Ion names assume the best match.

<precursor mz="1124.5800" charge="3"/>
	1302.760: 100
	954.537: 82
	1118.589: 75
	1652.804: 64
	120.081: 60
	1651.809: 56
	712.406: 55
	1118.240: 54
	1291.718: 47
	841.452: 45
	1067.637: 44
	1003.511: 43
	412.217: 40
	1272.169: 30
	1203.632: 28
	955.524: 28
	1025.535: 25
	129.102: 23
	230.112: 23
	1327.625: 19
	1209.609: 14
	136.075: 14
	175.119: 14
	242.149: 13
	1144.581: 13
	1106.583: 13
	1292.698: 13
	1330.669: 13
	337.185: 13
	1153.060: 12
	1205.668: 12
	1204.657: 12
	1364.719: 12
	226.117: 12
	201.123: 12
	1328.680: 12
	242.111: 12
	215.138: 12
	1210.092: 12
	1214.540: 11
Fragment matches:
y1 +R	175.119
y7	712.406
y8 +E	841.452
y9 +I	954.537
y10 +L	1067.637
y11 +H	1204.657
y12 +S	1291.718
y22(2+)	1203.632
y23(2+) +H	1272.169
b21(2+)	1153.060
b22(2+) +L	1209.609
b24(2+) +IE	1330.669
y8-H2O(2+)	412.217
p-H2O(3+)	1118.589
int(IS)	201.123
int(LT)	215.138
int(TQ)	230.112
y11 isotope	1205.668
Candidates, best first: {"EGISQ[+0.9840]EALHTQMLTAVQEISHLIEPLANAAR": "45%", "EGISQEALHTQMLTAVQEISHLIEPLANAAR selected as M+1": "25%", "EGISQEALHTQMLTAVQ[+0.9840]EISHLIEPLANAAR": "10%", "EGISQEALHTQ[+0.9840]MLTAVQEISHLIEPLANAAR": "10%"}
Protein: Talin-1 (TLN1, Q9Y490)
Position in protein: 1691-1721
Measured neutral mass: 3370.718 Da

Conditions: Source species: Homo sapiens. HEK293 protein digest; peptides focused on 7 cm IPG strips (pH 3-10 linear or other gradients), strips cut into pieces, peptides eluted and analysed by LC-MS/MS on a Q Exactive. Sample details: run type: fraction series; strain: HEK293; material: cells; dose: 1 mg peptide; fraction: 03. The proteins were cleaved with trypsin. Which fragmentation method? HCD.